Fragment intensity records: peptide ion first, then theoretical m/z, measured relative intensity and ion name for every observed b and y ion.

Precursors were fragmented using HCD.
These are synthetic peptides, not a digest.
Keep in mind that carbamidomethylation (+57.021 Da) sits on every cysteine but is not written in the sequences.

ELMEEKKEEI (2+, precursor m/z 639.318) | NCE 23
243.134 689 b2
261.145 80 y2
374.174 150 b3
390.187 80 y3
503.217 90 b4
518.255 949 y8^2
573.771 999 b9^2
574.797 380 y9^2
632.260 90 b5
646.377 290 y5
775.420 310 y6
888.450 140 b7
904.462 539 y7
1017.492 300 b8
1035.503 649 y8

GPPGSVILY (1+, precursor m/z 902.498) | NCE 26
155.081 50 b2
252.134 100 b3
295.165 20 y2
309.156 60 b4
396.188 100 b5
495.256 559 b6
507.318 10 y4
608.340 989 b7
721.424 999 b8
748.424 140 y7
845.477 50 y8

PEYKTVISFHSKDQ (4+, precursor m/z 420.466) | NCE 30
147.076 400 y1
227.103 939 b2
259.634 130 b4^2
262.103 190 y2
307.648 490 y5^2
310.158 160 b5^2
359.692 90 b6^2
381.182 290 y6^2
401.545 30 b10^3
424.698 739 y7^2
430.566 60 y11^3
459.750 30 b8^2
477.230 809 y4
481.241 999 y8^2
484.921 70 y12^3
511.596 60 b13^3
518.261 340 b4
527.935 30 y13^3
530.775 370 y9^2
581.299 160 y10^2
614.289 509 y5
619.309 90 b5
645.330 90 b11^2
709.377 30 b12^2
718.377 80 b6
761.358 130 y6
848.390 340 y7
918.493 30 b8
961.474 100 y8

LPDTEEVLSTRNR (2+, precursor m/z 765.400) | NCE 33
175.119 210 y1
211.144 90 b2
289.162 20 y2
326.171 30 b3
423.251 50 y7^2
487.773 180 y8^2
556.261 40 b5
602.818 999 y10^2
633.343 90 y5
660.331 420 y11^2
685.304 110 b6
708.857 649 y12^2
746.427 40 y6
784.372 30 b7
845.495 40 y7
974.538 50 y8
1319.655 40 y11

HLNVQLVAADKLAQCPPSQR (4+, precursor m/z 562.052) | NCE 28
175.119 70 y1
244.135 50 y4^2
251.150 70 b2
292.661 180 y5^2
296.664 200 b5^2
353.206 200 b6^2
365.193 110 b3
372.677 50 y6^2
390.210 20 y3
402.740 110 b7^2
464.262 210 b4
487.262 220 y4
514.268 10 y14^3
584.315 699 y5
592.320 589 b5
592.814 70 y10^2
650.327 90 y11^2
685.846 340 y12^2
687.399 50 b13^2
705.404 639 b6
721.364 999 y13^2
744.346 160 y6
751.428 50 b14^2
770.899 360 y14^2
804.473 100 b7
827.441 160 y15^2
831.443 60 b15^2
872.404 50 y7
943.441 170 y8
1056.526 90 y9

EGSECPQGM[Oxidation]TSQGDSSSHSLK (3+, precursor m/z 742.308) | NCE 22
274.103 10 b3
373.196 10 y7^2
403.146 40 b4
459.220 30 y9^2
523.249 20 y10^2
563.177 70 b5
566.765 30 y11^2
617.289 50 y12^2
690.807 20 y13^2
719.317 200 y14^2
745.384 20 y7
783.347 30 y15^2
788.288 20 b7
831.873 999 y16^2
911.888 190 y17^2
917.432 50 y9
976.410 30 y18^2
1019.926 20 y19^2
1045.491 20 y10

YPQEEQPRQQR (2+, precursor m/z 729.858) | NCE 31
175.119 579 y1
261.123 140 b2
303.178 80 y2
389.182 90 b3
406.728 330 y6^2
431.236 170 y3
471.249 509 y7^2
518.225 240 b4
535.771 170 y8^2
599.800 300 y9^2
642.802 70 b10^2
647.267 270 b5
648.326 999 y10^2
684.390 250 y5
775.326 250 b6
812.449 300 y6
941.491 150 y7
1028.480 140 b8
1070.534 40 y8
1156.538 80 b9
1198.592 40 y9
1284.597 280 b10

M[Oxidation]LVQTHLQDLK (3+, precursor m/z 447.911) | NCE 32
147.113 539 y1
260.197 999 y2
261.127 90 b2
308.687 20 y5^2
360.195 70 b3
375.224 70 y3
377.216 70 y6^2
420.226 20 b7^2
427.740 60 y7^2
484.255 10 b8^2
488.254 10 b4
491.769 40 y8^2
503.282 110 y4
541.304 100 y9^2
589.301 50 b5
597.846 20 y10^2
616.366 180 y5
753.425 70 y6
854.473 100 y7
982.532 20 y8

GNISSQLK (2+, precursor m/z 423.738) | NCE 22
147.113 60 y1
172.072 390 b2
260.197 40 y2
285.156 100 b3
338.205 110 y6^2
372.188 30 b4
388.255 20 y3
395.227 20 y7^2
475.287 360 y4
562.320 999 y5
675.404 330 y6